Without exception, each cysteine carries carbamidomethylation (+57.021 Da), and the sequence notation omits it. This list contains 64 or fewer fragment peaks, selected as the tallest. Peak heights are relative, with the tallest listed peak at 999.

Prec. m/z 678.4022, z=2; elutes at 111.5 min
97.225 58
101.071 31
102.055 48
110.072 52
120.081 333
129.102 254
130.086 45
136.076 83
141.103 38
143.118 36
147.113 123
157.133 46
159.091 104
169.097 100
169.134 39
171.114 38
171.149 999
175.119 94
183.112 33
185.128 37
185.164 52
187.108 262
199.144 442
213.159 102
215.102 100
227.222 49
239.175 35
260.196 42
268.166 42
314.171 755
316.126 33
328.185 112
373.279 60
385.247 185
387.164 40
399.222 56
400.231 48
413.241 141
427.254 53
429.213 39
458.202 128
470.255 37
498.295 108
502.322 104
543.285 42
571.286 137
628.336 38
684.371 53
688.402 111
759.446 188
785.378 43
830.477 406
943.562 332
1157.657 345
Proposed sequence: VVDVLAAWELLK [high]
Chemical formula: C65H106N14O17 | Mass error: +2.8 ppm | Cleavages seen: 10 of 11 | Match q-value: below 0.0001 | Source protein: PilZ domain-containing protein (MXAN_2649, Q1D905) | Neutral mass: 1354.790 Da | Order taken from the database: none
Labelled peaks: 147.11: y1, 260.20: y2, 373.28: y3, 502.32: y4, 688.40: y5, 759.45: y6, 830.48: y7, 943.56: y8, 1157.66: y10, 199.14: b2, 314.17: b3, 413.24: b4, 129.10: y1-H2O, 130.09: y1-NH3, 171.15: a2, 385.25: a4, 157.13: int LA-CO, 185.13: int LA, 185.16: int VL-CO, 187.11: int VD-CO, 213.16: int VL, 215.10: int VD, 328.19: int DVL, 387.16: int AWE, 399.22: int DVLA, 427.25: int VDVL, 429.21: int WEL, 458.20: int AAWE, 102.06: imm E, 159.09: imm W

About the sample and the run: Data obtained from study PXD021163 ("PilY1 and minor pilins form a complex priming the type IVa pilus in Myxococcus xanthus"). The sample comes from Myxococcus xanthus DK 1622. The sample: strain: DK1622 derivative. Digestion enzyme: trypsin. Instrument used: Q Exactive.